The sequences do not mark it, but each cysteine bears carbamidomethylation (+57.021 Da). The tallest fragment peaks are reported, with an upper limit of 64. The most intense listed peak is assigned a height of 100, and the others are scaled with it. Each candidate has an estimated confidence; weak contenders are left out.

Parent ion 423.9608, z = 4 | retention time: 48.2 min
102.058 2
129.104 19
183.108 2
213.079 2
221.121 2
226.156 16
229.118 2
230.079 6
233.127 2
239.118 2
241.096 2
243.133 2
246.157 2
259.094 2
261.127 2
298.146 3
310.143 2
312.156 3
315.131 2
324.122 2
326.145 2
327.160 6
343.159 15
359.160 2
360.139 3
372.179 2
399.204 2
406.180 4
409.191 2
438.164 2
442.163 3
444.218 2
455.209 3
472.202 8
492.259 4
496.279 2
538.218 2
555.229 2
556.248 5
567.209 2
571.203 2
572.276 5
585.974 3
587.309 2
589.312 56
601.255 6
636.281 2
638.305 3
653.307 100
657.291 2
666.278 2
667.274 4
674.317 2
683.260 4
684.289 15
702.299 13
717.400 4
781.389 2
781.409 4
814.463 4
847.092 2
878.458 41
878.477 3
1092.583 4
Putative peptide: NDLEETLPKPYM[Oxidation]AR - 99%
Formula: C73H117N19O25S
Share of listed intensity explained: 74%
Bond coverage: 10 of 13
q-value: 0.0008
From protein: Probable peroxygenase 3 (PXG3, O22788)
Location: 25-38
Organism: Arabidopsis thaliana
Observed mass: 1691.814 Da
Assignments: {"y5+": 653.31, "y5-CH4SO+": 589.31, "y7+": 878.46, "internal PK": 226.16, "b6-H2O+": 684.29, "b3+": 343.16, "b6+": 702.30, "b4+": 472.20, "b5+": 601.26, "y5++": 327.16, "b2+": 230.08, "y4+": 556.25, "y6+": 781.41, "y7-CH4SO+": 814.46, "y9+": 1092.58, "y4-CH4SO+": 492.26, "internal EET": 360.14, "y8++": 496.28, "internal LE": 243.13, "y5-NH3+": 636.28, "internal LEE": 372.18, "y13-NH3++": 781.39, "y2+": 246.16, "internal DL": 229.12, "internal EE": 259.09}

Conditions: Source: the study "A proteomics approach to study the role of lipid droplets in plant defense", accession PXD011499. The material is from Arabidopsis thaliana. Sample details: material: leaf lipid droplets. Digestion protease: trypsin. For these measurements the instrument was TripleTOF 5600.